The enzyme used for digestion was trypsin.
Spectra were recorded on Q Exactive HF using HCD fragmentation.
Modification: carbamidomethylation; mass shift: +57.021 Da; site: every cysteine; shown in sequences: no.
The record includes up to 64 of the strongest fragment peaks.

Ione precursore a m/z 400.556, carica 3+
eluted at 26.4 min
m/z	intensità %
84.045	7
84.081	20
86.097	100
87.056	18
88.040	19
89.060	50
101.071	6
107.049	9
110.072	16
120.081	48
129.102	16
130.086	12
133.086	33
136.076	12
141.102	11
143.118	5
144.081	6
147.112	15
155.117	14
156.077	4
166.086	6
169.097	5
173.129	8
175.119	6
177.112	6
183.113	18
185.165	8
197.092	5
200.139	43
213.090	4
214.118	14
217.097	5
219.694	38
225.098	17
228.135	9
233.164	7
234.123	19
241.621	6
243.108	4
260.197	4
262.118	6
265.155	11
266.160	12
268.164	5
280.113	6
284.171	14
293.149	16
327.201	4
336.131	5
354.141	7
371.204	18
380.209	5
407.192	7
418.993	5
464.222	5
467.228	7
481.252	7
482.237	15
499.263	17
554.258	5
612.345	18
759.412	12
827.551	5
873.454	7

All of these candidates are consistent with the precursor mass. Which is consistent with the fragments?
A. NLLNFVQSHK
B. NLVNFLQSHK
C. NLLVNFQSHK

Final answer: B, NLVNFLQSHK.

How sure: 0.99
Ions assigned: 147.11 y1 | 284.17 y2 | 371.20 y3 | 499.26 y4 | 612.35 y5 | 759.41 y6 | 380.21 y6^2+ | 873.45 y7 | 228.14 b2 | 327.20 b3 | 129.10 y1-H2O | 130.09 y1-NH3 | 266.16 y2-H2O | 481.25 y4-H2O | 482.24 y4-NH3 | 241.62 y4-NH3^2+ | 87.06 a1 | 200.14 a2 | 214.12 internal VN | 225.10 internal SH | 234.12 internal NF-CO | 262.12 internal NF | 84.05 imm Q-NH3 | 84.08 imm K-NH3 | 86.10 imm L/I | 101.07 imm Q | 110.07 imm H | 120.08 imm F